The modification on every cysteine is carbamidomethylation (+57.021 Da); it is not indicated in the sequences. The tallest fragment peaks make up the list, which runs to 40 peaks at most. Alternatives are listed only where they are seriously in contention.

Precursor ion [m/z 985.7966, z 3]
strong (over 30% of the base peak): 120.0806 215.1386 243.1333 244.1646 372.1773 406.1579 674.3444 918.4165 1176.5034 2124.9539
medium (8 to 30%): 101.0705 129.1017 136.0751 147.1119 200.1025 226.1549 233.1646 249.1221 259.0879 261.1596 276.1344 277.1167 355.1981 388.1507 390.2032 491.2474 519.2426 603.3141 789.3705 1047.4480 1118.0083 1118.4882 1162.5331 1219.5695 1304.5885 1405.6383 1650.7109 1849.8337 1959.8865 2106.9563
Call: IEEFLAQFQSLDETKEEEDASGSQPK
Est. probability: 99%
Other candidates: none in contention
Modified residues: none | Formula: C127H195N31O50 | Calculated mass: 2954.3669 Da | Precursor error: +0.4 ppm | Explained intensity: 94% | Bond coverage: 16 of 25 | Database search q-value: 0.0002 | Neutral mass: 2954.368 Da
Assignments:
  101.0705 imm(Q)
  120.0806 imm(F)
  129.1017 y1-H2O
  147.1119 y1
  200.1025 internal AQ
  215.1386 a2
  226.1549 y2-H2O
  233.1646 internal FL-CO
  243.1333 b2
  244.1646 y2
  249.1221 internal EF-CO
  261.1596 internal FL
  276.1344 internal QF
  277.1167 internal EF
  355.1981 y3-NH3
  372.1773 b3
  388.1507 internal EEF-H2O
  390.2032 internal EFL
  406.1579 internal EEF
  491.2474 a4
  519.2426 b4
  603.3141 y6
  674.3444 y7
  789.3705 y8
  918.4165 y9
  1047.4480 y10
  1118.0083 y20-H2O 2+
  1118.4882 y20-NH3 2+
  1162.5331 y21 2+
  1176.5034 y11
  1304.5885 y12
  1405.6383 y13
  1849.8337 y17
  1959.8865 y18-H2O
  2106.9563 y19-H2O
  2124.9539 y19

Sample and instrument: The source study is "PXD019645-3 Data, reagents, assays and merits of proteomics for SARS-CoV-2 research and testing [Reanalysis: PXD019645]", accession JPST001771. Proteins were subjected to digestion with trypsin. Acquisition instrument: Orbitrap Fusion Lumos.